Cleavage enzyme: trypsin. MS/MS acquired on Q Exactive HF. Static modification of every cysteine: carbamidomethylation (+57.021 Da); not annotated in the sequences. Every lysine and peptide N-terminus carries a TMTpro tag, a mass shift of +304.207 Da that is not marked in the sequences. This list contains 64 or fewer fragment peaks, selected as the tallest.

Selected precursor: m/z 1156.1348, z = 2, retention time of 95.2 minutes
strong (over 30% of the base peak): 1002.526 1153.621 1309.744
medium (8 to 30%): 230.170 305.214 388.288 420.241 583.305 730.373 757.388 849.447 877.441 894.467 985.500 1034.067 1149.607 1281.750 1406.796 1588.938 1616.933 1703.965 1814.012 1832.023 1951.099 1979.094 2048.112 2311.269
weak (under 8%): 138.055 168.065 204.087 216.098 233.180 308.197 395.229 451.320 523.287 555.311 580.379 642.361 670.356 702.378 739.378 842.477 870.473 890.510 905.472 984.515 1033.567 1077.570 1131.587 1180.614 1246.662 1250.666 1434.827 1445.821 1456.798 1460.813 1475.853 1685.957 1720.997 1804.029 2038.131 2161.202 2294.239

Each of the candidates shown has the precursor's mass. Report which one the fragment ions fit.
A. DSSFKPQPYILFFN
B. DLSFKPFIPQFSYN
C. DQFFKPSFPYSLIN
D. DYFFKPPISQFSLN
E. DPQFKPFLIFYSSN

(D)
Matched b and y ions: 1 for A, 1 for B, 2 for C, 14 for D and 1 for E.

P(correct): 99%
Interpreted peaks:
905.472,y8+
1002.526,y9+
1434.827,y10+
420.241,b1+
583.305,b2+
730.373,b3+
877.441,b4+
1309.744,b5+
1406.796,b6+
1616.933,b8+
1703.965,b9+
1832.023,b10+
1979.094,b11+
1033.567,b12++
984.515,y9-H2O+
985.500,y9-NH3+
1685.957,b9-H2O+
1814.012,b10-H2O+
2048.112,b12-H2O+
2161.202,b13-H2O+
555.311,a2+
702.378,a3+
849.447,a4+
1281.750,a5+
1588.938,a8+
1804.029,a10+
1951.099,a11+
2311.269,parent+
216.098,int(SQ)
308.197,int(PPI)
395.229,int(PPIS)
523.287,int(PPISQ)
580.379,int(FK)
670.356,int(PPISQF)
890.510,int(YFFK)
305.214,cleaved tag